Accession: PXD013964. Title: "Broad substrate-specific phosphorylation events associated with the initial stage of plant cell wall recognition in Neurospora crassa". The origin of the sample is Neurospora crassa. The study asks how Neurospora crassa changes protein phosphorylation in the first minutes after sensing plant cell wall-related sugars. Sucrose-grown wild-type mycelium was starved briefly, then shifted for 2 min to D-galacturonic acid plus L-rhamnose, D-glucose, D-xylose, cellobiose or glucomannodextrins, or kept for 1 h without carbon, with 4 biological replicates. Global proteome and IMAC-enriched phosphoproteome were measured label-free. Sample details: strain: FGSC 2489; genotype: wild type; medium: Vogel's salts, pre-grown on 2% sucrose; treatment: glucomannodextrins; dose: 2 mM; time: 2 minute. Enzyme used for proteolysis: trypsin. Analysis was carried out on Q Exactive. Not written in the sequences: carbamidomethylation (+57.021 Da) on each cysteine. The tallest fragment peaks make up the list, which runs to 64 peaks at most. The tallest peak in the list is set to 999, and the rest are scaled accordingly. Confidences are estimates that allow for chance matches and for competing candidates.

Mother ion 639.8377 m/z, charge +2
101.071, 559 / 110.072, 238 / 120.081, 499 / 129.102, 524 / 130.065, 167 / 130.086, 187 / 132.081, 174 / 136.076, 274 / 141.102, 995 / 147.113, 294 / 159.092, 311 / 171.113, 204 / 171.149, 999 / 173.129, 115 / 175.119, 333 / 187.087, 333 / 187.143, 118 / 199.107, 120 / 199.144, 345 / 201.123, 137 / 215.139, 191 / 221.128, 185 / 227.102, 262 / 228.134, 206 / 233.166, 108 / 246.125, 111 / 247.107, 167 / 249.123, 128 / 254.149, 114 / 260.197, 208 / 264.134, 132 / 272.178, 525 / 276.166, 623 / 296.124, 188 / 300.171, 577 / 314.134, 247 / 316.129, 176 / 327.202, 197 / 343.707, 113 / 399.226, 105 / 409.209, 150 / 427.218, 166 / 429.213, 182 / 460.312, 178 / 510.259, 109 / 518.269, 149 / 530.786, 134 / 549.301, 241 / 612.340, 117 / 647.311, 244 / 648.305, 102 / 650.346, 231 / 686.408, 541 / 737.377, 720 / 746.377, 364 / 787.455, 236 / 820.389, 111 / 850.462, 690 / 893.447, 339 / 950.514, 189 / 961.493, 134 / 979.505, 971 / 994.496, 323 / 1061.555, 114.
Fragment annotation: none
Proposed sequence: no confident match